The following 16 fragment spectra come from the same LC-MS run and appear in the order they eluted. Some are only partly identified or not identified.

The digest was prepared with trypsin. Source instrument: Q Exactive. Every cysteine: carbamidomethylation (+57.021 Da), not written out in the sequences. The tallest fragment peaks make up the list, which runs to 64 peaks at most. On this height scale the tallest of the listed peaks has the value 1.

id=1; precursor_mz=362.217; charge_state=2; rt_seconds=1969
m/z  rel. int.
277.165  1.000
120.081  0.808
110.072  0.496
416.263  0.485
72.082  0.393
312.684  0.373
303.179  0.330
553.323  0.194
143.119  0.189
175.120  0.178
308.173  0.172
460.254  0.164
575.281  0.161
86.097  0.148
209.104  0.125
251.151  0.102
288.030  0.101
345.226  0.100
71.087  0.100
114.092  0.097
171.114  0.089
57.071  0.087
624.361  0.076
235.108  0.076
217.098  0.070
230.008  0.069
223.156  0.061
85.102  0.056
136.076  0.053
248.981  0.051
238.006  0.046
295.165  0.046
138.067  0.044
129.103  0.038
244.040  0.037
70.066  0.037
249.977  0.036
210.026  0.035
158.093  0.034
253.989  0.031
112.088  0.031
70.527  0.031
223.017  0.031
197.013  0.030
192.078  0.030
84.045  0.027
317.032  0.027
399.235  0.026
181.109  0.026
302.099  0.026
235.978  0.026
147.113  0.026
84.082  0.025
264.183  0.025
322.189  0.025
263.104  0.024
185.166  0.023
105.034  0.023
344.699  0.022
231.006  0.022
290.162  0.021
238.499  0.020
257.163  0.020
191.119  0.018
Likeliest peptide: not identified

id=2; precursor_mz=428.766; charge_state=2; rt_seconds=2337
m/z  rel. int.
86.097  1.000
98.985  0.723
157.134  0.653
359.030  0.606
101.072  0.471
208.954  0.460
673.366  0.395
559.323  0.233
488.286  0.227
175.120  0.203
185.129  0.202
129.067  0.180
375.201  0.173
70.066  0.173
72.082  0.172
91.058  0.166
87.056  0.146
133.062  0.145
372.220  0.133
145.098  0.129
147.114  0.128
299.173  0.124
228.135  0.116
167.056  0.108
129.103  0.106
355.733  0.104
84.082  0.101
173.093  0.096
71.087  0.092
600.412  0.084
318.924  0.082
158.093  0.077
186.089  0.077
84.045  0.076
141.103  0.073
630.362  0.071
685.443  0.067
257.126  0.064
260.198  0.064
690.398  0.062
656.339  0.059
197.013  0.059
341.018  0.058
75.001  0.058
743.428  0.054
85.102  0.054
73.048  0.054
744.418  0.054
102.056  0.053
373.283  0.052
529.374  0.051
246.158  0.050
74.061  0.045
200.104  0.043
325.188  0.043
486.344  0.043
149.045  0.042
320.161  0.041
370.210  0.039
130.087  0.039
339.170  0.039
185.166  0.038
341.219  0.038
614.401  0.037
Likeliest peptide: GAQAGVLIK
ID confidence: 75%
Matched peaks: 72.08 = imm(V) | 84.05 = imm(Q-NH3) | 84.08 = imm(K-NH3) | 86.10 = imm(L/I) | 101.07 = a2 | 129.07 = b2 | 129.10 = y1-H2O | 130.09 = y1-NH3 | 147.11 = y1 | 228.14 = internal-AGV | 257.13 = b3 | 260.20 = y2 | 341.22 = internal-AGVL | 373.28 = y3 | 529.37 = y5 | 600.41 = y6

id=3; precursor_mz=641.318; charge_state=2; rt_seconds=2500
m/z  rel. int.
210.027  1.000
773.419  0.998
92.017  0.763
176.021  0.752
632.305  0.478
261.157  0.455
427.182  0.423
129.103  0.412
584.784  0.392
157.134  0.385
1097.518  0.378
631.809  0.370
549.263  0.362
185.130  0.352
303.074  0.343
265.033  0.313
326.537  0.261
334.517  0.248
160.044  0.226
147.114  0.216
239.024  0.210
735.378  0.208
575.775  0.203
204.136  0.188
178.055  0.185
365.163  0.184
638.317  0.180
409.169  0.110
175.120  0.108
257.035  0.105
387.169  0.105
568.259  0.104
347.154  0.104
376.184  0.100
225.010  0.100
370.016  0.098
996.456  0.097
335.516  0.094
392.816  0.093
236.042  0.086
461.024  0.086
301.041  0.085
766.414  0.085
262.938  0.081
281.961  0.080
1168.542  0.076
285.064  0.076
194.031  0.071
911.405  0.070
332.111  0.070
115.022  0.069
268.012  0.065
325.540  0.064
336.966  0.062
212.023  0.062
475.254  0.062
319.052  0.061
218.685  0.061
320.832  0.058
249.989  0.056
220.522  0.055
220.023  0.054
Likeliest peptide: IATAERMTM[+15.9949]NK
ID confidence: 35%
Competing matches: IATAERM[+15.9949]TMNK [25%]
Too few site-determining ions to place the modification firmly.
Matched peaks (top candidate): 129.10 = y1-H2O | 147.11 = y1 | 157.13 = a2 | 185.13 = b2 | 261.16 = y2 | 549.26 = y9++ | 568.26 = b10++ | 575.78 = y10-H2O++ | 584.78 = y10++ | 632.31 = precursor-H2O++ | 996.46 = y8 | 1097.52 = y9 | 1168.54 = y10

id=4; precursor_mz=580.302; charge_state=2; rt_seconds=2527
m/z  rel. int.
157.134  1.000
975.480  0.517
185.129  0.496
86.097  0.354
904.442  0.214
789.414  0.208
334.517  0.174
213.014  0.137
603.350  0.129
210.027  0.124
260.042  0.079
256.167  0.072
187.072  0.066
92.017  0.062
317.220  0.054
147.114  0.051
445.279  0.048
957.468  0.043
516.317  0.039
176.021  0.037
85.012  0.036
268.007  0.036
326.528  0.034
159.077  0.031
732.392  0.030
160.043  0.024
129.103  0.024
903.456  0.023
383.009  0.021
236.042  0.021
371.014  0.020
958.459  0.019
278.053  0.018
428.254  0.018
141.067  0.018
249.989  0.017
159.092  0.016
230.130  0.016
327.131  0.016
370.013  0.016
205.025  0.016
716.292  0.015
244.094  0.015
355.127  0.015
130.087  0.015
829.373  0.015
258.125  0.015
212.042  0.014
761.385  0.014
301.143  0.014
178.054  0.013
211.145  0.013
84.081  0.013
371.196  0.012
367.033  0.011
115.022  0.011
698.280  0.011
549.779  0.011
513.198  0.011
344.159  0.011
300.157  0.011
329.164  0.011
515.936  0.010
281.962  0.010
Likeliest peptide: AIADGESAQGIK
ID confidence: 99%
PTMs: none
Elemental formula: C48H82N14O19
Order not fixed by the main ion series: A1-I2, G10-I11
Matched peaks: 84.08 = imm(K-NH3) | 86.10 = imm(L/I) | 129.10 = y1-H2O | 130.09 = y1-NH3 | 141.07 = internal-SA-H2O | 147.11 = y1 | 157.13 = a2 | 159.08 = internal-SA | 185.13 = b2 | 187.07 = internal-AD | 244.09 = internal-ADG | 256.17 = b3 | 300.16 = internal-IAD | 317.22 = y3 | 344.16 = internal-SAQG | 371.20 = b4 | 428.25 = y4-NH3 | 445.28 = y4 | 516.32 = y5 | 603.35 = y6 | 732.39 = y7 | 789.41 = y8 | 904.44 = y9 | 957.47 = y10-H2O | 958.46 = y10-NH3 | 975.48 = y10

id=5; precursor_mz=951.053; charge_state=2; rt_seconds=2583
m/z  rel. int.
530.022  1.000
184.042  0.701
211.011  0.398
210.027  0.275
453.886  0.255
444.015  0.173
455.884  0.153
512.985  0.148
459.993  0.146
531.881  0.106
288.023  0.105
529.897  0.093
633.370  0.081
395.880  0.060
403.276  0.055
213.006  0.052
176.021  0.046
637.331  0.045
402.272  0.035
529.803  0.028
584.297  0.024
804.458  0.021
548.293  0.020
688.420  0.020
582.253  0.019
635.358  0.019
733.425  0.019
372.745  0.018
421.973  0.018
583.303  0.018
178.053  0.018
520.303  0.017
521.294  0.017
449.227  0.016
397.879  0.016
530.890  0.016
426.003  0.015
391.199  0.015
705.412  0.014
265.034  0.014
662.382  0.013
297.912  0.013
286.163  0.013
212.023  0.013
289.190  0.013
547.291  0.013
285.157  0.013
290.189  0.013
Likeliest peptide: unknown

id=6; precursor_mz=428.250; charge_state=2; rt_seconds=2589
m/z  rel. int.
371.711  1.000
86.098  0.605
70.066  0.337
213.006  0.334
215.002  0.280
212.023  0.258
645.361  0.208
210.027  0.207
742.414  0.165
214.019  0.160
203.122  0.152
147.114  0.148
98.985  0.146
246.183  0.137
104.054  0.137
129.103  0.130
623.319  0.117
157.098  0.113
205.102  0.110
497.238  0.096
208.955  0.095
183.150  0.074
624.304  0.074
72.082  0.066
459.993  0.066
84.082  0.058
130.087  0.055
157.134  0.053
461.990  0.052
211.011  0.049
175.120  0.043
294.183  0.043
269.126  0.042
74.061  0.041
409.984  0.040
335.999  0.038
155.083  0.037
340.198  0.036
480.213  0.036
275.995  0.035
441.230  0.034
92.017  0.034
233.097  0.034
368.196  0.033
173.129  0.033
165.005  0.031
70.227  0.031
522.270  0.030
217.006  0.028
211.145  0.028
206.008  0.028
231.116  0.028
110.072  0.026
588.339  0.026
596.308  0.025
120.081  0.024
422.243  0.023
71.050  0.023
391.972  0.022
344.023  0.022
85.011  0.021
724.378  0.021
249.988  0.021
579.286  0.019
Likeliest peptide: LPGNVEVK
ID confidence: 75%
Matched peaks: 70.07 = imm(P) | 72.08 = imm(V) | 84.08 = imm(K-NH3) | 86.10 = imm(L/I) | 129.10 = y1-H2O | 130.09 = y1-NH3 | 147.11 = y1 | 155.08 = internal-PG | 183.15 = a2 | 211.15 = b2 | 246.18 = y2 | 269.13 = internal-PGN | 368.20 = internal-PGNV | 371.71 = y7++ | 497.24 = internal-PGNVE | 588.34 = y5 | 596.31 = internal-PGNVEV | 645.36 = y6 | 742.41 = y7

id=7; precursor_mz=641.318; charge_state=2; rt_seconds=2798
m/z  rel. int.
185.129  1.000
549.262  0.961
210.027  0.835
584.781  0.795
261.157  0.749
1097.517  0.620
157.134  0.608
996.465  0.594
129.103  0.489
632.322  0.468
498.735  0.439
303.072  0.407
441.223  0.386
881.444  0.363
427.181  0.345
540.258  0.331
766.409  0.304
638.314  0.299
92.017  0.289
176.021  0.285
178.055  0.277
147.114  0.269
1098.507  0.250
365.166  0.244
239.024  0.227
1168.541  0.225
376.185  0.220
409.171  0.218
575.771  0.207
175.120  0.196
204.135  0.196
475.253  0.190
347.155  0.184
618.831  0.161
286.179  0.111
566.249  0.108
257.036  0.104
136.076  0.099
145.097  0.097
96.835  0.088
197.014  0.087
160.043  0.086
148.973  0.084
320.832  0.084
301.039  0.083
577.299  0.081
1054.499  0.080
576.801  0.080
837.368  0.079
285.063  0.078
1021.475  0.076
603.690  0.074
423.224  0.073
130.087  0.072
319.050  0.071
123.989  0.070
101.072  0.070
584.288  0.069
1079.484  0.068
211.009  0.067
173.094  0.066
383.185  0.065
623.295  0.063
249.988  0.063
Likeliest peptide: IATAERM[+15.9949]TMNK
ID confidence: 40%
Competing matches: IATAERMTM[+15.9949]NK [25%]
Too few site-determining ions to place the modification firmly.
Matched peaks (top candidate): 129.10 = y1-H2O | 130.09 = y1-NH3 | 145.10 = internal-AT-CO | 147.11 = y1 | 157.13 = a2 | 173.09 = internal-AT | 185.13 = b2 | 261.16 = y2 | 286.18 = b3 | 498.74 = y8++ | 540.26 = y9-H2O++ | 549.26 = y9++ | 575.77 = y10-H2O++ | 584.78 = y10++ | 632.32 = precursor-H2O++ | 996.47 = y8 | 1021.48 = b9 | 1097.52 = y9 | 1168.54 = y10

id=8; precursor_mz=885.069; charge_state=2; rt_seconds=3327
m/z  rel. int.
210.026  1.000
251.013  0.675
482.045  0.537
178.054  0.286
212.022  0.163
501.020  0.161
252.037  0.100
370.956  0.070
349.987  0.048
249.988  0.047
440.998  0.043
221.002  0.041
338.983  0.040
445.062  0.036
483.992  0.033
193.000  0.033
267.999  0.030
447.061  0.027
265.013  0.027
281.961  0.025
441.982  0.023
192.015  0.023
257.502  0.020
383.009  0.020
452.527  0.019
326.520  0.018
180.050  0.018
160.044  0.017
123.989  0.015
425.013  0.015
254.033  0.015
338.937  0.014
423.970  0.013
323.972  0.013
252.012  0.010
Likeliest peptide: unassigned

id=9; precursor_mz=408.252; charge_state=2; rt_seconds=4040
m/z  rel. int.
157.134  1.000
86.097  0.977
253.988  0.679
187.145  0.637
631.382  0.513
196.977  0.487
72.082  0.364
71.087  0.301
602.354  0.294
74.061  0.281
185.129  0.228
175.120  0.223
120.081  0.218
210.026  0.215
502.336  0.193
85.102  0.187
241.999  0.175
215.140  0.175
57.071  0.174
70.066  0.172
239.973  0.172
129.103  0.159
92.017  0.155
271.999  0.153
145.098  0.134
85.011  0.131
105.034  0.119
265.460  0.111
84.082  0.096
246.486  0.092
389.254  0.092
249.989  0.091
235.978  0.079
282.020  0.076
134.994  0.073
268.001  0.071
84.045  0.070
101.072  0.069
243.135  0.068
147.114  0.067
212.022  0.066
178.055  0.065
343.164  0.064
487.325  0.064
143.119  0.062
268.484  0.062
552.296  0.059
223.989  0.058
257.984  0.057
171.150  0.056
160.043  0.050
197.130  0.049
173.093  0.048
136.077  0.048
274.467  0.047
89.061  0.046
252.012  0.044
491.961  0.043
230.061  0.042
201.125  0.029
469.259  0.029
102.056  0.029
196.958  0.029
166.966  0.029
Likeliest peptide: AIEITLR
ID confidence: 55%
Matched peaks: 74.06 = imm(T) | 84.05 = imm(E-H2O) | 86.10 = imm(L/I) | 102.06 = imm(E) | 157.13 = a2 | 175.12 = y1 | 185.13 = b2 | 389.25 = y3 | 502.34 = y4 | 631.38 = y5

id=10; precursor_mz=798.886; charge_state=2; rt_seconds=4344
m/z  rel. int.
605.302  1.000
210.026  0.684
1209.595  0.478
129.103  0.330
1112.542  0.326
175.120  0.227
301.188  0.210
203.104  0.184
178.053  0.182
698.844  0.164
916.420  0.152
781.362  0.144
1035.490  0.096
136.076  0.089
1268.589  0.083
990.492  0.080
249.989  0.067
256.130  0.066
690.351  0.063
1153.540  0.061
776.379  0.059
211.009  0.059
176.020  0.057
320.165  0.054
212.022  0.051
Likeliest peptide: TTANPPVGFATYSDR
ID confidence: 90%
PTMs: none
Elemental formula: C70H105N19O24
Order not fixed by the main ion series: A3-N4, P6-V7, G8-D14
Matched peaks: 136.08 = imm(Y) | 175.12 = y1 | 203.10 = b2 | 256.13 = b3-H2O | 605.30 = y11++ | 916.42 = y8 | 1112.54 = y10 | 1209.60 = y11

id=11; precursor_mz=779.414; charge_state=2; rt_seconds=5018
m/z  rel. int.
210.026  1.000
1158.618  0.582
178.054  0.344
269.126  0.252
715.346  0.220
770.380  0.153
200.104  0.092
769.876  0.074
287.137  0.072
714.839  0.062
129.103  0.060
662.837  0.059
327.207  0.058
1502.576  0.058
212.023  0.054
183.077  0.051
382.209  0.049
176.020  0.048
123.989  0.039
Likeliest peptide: AQSLPSIVSGEGGLSR
ID confidence: 60%
Matched peaks: 183.08 = b2-NH3 | 200.10 = b2 | 269.13 = b3-H2O | 287.14 = b3 | 382.21 = b4-H2O | 1158.62 = y12

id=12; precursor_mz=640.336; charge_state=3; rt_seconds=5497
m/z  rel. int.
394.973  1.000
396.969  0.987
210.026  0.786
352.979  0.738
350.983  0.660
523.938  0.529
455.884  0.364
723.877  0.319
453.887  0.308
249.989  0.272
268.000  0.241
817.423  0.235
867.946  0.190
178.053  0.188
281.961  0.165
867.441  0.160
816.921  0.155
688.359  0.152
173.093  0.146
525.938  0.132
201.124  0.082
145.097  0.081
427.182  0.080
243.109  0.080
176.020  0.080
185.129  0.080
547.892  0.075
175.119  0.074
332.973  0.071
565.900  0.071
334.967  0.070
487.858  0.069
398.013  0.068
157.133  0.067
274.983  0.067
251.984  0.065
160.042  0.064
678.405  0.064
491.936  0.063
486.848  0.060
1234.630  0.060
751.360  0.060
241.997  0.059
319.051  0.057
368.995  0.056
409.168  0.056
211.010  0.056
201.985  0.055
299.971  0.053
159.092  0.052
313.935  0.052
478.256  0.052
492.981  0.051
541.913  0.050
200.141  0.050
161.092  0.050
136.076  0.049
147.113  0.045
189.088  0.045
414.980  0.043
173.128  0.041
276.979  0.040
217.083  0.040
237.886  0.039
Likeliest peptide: unidentified

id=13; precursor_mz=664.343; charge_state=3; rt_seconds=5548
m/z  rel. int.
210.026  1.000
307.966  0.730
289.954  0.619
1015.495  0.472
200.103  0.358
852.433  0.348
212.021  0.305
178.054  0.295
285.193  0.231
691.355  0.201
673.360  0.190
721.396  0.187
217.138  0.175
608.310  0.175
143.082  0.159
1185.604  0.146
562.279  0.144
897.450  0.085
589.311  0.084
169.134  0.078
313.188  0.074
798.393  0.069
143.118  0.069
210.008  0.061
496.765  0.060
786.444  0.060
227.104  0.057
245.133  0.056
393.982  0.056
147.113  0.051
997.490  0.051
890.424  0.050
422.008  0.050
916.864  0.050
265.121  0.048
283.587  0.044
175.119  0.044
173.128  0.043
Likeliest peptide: unknown
Several fragments fit a peptide of similar m/z: AAGLYMICTISK (2+), giving 143.08 = b2 | 147.11 = y1 | 200.10 = b3 | 313.19 = b4 | 608.31 = y5 | 721.40 = y6 | 852.43 = y7 | 1015.50 = y8 | 1185.60 = y10

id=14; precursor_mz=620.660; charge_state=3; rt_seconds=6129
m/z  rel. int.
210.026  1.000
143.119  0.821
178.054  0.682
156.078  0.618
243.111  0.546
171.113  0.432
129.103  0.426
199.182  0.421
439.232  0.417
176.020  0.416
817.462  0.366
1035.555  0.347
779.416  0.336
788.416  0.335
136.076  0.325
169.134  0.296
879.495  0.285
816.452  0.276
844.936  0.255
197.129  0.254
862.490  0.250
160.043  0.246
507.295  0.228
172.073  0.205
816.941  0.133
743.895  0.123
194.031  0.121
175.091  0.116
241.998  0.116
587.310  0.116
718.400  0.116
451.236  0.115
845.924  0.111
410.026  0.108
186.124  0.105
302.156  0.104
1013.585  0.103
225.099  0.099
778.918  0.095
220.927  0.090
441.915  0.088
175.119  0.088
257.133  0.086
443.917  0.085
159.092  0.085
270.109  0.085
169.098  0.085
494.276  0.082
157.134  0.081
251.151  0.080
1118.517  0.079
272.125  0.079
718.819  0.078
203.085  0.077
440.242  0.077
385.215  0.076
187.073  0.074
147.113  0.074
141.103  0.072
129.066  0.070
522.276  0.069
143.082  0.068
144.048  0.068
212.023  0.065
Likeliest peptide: not identified

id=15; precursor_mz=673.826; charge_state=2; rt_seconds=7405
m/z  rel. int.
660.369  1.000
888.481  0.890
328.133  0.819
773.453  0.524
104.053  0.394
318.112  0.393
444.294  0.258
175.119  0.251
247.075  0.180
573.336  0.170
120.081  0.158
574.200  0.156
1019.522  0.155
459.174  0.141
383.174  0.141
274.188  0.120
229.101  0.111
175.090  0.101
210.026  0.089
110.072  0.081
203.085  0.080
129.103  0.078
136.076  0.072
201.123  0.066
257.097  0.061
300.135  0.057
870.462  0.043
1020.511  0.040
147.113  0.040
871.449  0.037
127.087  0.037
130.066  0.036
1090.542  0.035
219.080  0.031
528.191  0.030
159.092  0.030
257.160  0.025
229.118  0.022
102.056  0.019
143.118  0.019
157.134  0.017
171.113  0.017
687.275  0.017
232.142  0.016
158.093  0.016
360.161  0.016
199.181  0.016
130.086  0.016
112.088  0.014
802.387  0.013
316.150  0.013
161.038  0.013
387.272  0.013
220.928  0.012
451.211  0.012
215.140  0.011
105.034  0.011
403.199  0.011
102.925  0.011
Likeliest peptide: unassigned

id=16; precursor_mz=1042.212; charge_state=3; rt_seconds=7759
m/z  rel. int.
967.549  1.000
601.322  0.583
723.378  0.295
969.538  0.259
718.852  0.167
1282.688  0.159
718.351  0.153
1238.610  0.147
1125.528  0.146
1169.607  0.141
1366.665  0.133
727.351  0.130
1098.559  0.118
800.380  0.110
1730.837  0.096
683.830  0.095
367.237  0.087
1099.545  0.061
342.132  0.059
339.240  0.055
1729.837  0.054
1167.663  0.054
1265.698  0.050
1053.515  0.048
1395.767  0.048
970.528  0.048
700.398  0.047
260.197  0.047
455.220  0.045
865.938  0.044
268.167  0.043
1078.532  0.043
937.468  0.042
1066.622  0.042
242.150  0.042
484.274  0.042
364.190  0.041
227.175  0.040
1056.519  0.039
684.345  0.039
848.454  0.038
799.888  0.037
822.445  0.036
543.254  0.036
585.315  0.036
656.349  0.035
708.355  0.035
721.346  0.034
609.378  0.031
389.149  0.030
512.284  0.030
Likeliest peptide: AMQIIHNEGMLQSYLLDTVPGLVPEDIK
ID confidence: 90%
PTMs: none
Elemental formula: C139H226N34O43S2
Order not fixed by the main ion series: A1-E8, G9-M10, Y14-L15, P20-L22, P24-D26, I27-K28
Matched peaks: 227.18 = internal-II | 242.15 = internal-QI | 260.20 = y2 | 268.17 = internal-PGL | 342.13 = internal-PED | 364.19 = internal-SYL | 367.24 = internal-VPGL | 484.27 = y9++ | 601.32 = y5 | 683.83 = b12++ | 700.40 = y6 | 718.35 = b13-H2O++ | 718.85 = b13-H2O++ isotope | 727.35 = b13++ | 799.89 = b14-H2O++ | 800.38 = b14-NH3++ | 937.47 = b8 | 967.55 = y9 | 1066.62 = y10 | 1125.53 = b10 | 1167.66 = y11 | 1238.61 = b11 | 1282.69 = y12 | 1366.67 = b12 | 1395.77 = y13 | 1729.84 = b15 | 1730.84 = b15 isotope